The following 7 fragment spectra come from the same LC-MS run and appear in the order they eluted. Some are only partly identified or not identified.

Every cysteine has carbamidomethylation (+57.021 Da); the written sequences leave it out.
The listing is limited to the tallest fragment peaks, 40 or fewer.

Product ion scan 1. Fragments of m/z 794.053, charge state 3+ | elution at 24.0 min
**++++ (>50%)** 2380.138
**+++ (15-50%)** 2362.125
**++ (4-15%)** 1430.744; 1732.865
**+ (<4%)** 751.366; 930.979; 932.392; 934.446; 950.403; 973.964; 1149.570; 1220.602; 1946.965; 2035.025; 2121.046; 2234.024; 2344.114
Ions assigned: y8 934.446; y10 1149.570; y11 1220.602; y13 1430.744; y16 1732.865; y17^2+ 930.979; y19 2035.025; b9 950.403; b18^2+ 973.964; b21 2234.024; b9-H2O 932.392; p 2380.138
Interpretation: (ac)-SESSSKSSQPLASKQEKDGTEK (good)
Molecular formula: C96H162N28O42 | Residues whose order the peaks leave open: S1-S3, S7-Q9, P10-L11, S13-K14, Q15-D18, G19-E21

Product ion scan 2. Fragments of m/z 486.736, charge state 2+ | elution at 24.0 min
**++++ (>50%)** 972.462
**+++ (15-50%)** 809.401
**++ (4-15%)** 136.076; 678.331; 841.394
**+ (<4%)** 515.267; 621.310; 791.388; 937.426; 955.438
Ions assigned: b8 791.388; y5-NH3 621.310; y6-NH3 678.331; y7-NH3 841.394; p 972.462; Imm-Y 136.076
Interpretation: GGYGGRSRY (tentative)

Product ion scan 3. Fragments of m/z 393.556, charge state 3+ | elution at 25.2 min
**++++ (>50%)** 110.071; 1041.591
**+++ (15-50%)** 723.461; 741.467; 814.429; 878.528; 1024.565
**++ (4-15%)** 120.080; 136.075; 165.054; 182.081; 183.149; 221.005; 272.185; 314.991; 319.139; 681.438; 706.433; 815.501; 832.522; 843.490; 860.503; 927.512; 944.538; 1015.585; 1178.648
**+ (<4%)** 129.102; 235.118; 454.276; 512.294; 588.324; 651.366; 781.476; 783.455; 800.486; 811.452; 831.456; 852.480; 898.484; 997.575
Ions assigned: y1 182.081; y2 319.139; y4 588.324; y6 831.456; y7 944.538; y8 1041.591; b2 235.118; b8 997.575; y6-NH3 814.429; y7-NH3 927.512; y8-NH3 1024.565; y8-H2O^2+ 512.294; b7-NH3 843.490; p 1178.648; int(PISR) 454.276; int(PISRLR) 723.461; Imm-H 110.071; Imm-Y 136.075
Interpretation: HPISRLRHY (firm)
Molecular formula: C53H83N19O12 | Residues whose order the peaks leave open: S4-R5, L6-R7

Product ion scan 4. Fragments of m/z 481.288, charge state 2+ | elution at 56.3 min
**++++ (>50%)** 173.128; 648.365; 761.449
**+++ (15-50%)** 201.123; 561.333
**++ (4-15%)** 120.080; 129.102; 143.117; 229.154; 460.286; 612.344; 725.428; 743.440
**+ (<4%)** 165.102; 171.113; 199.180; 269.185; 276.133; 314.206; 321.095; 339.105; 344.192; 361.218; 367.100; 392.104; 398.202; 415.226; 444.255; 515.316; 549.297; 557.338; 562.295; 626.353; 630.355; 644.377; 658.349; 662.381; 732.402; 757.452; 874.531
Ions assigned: y3 361.218; y5 549.297; y6 648.365; y7 761.449; y8 874.531; b2 201.123; b3 314.206; b7 757.452; y3-NH3 344.192; y4-H2O 444.255; y6-H2O 630.355; y7-H2O 743.440; a2 173.128
Interpretation: SLLVSTRSV (firm)
Molecular formula: C41H76N12O14 | Residues whose order the peaks leave open: S5-T6, S8-V9

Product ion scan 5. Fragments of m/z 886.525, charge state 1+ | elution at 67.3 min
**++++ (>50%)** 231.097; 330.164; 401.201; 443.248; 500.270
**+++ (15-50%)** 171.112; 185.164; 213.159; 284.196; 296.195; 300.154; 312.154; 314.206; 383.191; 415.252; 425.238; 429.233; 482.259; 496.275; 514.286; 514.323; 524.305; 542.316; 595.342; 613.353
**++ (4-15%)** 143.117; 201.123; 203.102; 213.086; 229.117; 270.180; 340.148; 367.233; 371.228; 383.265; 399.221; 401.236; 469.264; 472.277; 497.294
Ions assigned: y4 415.252; b2 213.159; b3 314.206; b4 401.236; b5 472.277; a2 185.164
Interpretation: VLTSALSPV (good)
Molecular formula: C40H71N9O13 | Residues whose order the peaks leave open: V1-L2, L6-V9

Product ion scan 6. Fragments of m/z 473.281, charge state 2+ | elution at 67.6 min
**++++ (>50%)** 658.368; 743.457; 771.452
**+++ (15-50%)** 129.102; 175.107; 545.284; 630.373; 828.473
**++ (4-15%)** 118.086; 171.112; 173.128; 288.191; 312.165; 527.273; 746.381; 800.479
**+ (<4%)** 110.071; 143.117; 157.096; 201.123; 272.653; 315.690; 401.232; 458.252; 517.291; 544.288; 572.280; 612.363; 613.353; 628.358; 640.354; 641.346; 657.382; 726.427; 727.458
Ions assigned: y1 118.086; y2 175.107; y3 288.191; b3 401.232; b4 458.252; b5 545.284; b6 658.368; b7 771.452; b8 828.473; y2-H2O 157.096; b5-H2O 527.273; b6-H2O 640.354; b6-NH3 641.346; a5 517.291; a6 630.373; a7 743.457; a8 800.479; int(LG-CO) 143.117; int(LG) 171.112; int(SI-CO) 173.128; int(SI) 201.123
Interpretation: RLMGSILGV (firm)
Molecular formula: C41H76N12O11S | Residues whose order the peaks leave open: R1-M3

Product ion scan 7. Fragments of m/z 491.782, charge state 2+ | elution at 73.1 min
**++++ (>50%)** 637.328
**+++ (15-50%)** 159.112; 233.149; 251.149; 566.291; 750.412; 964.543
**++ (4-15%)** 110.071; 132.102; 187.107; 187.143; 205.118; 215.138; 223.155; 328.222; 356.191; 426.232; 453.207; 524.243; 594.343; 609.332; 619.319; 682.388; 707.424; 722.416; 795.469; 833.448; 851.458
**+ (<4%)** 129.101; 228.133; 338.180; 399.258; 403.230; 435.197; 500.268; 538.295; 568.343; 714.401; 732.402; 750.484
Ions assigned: y1 132.102; y2 233.149; b2 251.149; b3 338.180; b4 453.207; b5 566.291; b6 637.328; b7 750.412; b8 851.458; b8^2+ 426.232; y2-H2O 215.138; y3-H2O 328.222; y4-H2O 399.258; y7-H2O 714.401; b4-H2O 435.197; b6-H2O 619.319; b8-H2O 833.448; a2 223.155; a5 538.295; a6 609.332; a7 722.416; Imm-H 110.071
Interpretation: HLSDLALTL (firm)
Molecular formula: C44H75N11O14 | Residues whose order the peaks leave open: H1-L2

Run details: Conditions of this sample: organism: Homo sapiens infected with Mycobacterium bovis BCG; strain: THP-1; material: macrophage-like cells (PMA-differentiated); treatment: infection with BCG-GFP; extract: HLA class I-bound peptides (W6/32 immunoprecipitation); fraction: pooled odd HPLC fractions. Digestion protocol: none (no protease). MS/MS acquired on Orbitrap Fusion Lumos.